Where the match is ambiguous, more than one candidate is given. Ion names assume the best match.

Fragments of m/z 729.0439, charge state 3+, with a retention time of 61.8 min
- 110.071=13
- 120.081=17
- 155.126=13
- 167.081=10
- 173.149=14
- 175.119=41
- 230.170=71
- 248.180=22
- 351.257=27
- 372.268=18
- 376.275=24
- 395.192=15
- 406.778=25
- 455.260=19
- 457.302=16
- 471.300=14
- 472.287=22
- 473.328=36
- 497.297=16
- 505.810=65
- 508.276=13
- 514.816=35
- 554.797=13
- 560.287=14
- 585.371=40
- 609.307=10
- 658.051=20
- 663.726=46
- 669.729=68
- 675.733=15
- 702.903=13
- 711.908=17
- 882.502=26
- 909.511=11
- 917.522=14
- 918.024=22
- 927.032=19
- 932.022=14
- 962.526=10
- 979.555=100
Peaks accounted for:
y1	175.12
y4	472.29
y5	585.37
y8	882.50
y9	979.56
b2^2+	372.27
y4-NH3	455.26
y9-NH3	962.53
b3-H3PO4^2+	406.78
b4-H3PO4^2+	471.30
b5-H3PO4^2+	554.80
int. PPAE	395.19
int. PPAEL	508.28
whole tag	230.17
Ranking:
  (+229.16)-K(+229.16)RS(+79.97)ES(+79.97)PPAELPSLR - 0.99
Modifications: a TMT 6/10/11-plex tag on the N-terminus, a TMT 6/10/11-plex tag on K1, phosphorylation on S3 and phosphorylation on S5; Calculated monoisotopic mass: 2184.1111 Da; Precursor error: -0.6 ppm; Matched intensity: 42%; Cleavages seen: 6 of 13; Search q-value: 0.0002; Protein match: E3 ubiquitin-protein ligase TRIP12 (TRIP12, Q14669); Position in protein: 308-321; Species: Homo sapiens; Stretches of unproven order: K1-R2, S3-S5, P7-E9, P11-L13

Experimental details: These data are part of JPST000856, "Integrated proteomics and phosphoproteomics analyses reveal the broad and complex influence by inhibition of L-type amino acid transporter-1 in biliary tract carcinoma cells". Sample organism: Homo sapiens. Experimental condition: strain: HuCCT1; material: biliary tract cancer cells; extract: IMAC phosphopeptide enrichment. Digestion enzyme: trypsin. Analysis was carried out on Q Exactive.